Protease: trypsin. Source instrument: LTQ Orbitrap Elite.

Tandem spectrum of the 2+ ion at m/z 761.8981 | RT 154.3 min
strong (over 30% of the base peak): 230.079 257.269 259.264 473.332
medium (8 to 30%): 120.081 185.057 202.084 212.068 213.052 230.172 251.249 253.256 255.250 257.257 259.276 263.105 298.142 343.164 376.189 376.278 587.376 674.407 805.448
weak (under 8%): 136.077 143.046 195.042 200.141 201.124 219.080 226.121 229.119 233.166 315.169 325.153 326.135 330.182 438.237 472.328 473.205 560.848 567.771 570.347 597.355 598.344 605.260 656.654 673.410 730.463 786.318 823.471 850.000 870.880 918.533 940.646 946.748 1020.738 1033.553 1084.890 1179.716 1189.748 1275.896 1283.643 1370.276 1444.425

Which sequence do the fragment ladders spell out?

Precursor neutral mass is 1521.782 Da (m/z 761.8981, charge state 2+).

y series from the C-terminal end, starting value H2O + H+ (19.018):
y1 376.278: +357.260 = K(+229.16)
y2 473.332: +97.054 = P
y3 587.376: +114.044 = N
y4 674.407: +87.031 = S
y5 805.448: +131.041 = M
y6 918.533: +113.085 = L/I
y7 1033.553: +115.020 = D
Remainder from the last y ion to MH+: 489.24 = a stretch that the mass alone does not identify

b ladder, starting at 1.007 for a proton, read from the N-terminus:
b2 230.079: +229.072 = a gap consistent with D + N
b3 343.164: +113.085 = L/I
b5 605.260: +262.096 = a gap consistent with D + F, or M + M

Given the precursor mass, the b ion at 343.164 and the y ion at 1033.553 break bonds that are 147.08 apart: F

Partial sequence: {229.072}LFDLMSNPK[+229.1629]. Each L may be isoleucine.

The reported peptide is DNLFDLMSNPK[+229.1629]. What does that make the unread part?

Gap 229.072 -> DN (229.070)
Whole peptide: calculated 1521.770 Da, measured 1521.782.

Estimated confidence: probable, 90%
What each peak is:
120.081: Imm-F
201.124: int DL-CO
202.084: a2
212.068: b2-H2O
213.052: b2-NH3
219.080: int MS
229.119: int DL
230.079: b2
230.172: cleaved tag
263.105: int FD
315.169: a3
325.153: b3-H2O
326.135: b3-NH3
343.164: b3
376.189: int LFD
376.278: y1
473.205: b4-NH3
473.332: y2
570.347: y3-NH3
587.376: y3
605.260: b5
674.407: y4
805.448: y5
918.533: y6
1033.553: y7